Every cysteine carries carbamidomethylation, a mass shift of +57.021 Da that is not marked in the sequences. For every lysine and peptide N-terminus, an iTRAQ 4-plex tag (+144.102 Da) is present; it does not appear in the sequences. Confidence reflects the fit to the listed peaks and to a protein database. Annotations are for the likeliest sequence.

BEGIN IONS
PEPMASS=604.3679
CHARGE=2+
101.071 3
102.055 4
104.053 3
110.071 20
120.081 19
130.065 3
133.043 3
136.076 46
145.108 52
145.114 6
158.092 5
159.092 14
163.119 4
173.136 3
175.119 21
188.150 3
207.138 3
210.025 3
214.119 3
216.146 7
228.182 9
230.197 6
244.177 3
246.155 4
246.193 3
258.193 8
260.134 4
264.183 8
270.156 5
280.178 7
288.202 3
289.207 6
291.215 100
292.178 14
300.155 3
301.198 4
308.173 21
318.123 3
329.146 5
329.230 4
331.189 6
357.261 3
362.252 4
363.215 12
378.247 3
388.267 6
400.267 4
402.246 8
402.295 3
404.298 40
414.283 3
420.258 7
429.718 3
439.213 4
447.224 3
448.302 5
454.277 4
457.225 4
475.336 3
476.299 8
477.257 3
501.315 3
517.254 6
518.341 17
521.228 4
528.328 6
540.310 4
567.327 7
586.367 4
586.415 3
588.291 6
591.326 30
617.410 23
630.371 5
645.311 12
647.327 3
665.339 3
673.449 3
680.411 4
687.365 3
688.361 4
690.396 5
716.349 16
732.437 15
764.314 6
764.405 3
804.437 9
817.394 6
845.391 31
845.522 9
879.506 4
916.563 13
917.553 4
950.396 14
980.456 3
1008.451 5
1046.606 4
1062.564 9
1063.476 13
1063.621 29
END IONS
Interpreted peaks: 291.215: y1 +K; 404.298: y2 +I; 518.341: y3 +N; 617.410: y4 +V; 732.437: y5 +D; 845.522: y6 +L; 916.563: y7 +A; 292.178: b1 +F; 363.215: b2 +A; 476.299: b3 +L; 591.326: b4 +D; 690.396: b5 +V; 804.437: b6 +N; 501.315: y3-NH3; 264.183: a1; 448.302: a3; 300.155: int ALD; 329.146: int DVN; 120.081: F immonium; 145.108: whole tag
Peptide call: FALDVNIK
Match confidence: almost certain, 99%
Modifications: only the fixed ones
Monoisotopic mass: 1206.7216 Da
Intensity explained: 42%
Backbone bonds with an ion: 7 of 7
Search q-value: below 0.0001
Source protein: Intermembrane lipid transfer protein VPS13A (Vps13a, Q5H8C4)
Residues: 1203-1210
Stretches of unproven order: none

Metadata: Sample species: Mus musculus. Experimental condition: material: sperm; itraq mix: Cmtm4 knockout and wild type. Protease: trypsin. Data were collected on Q Exactive.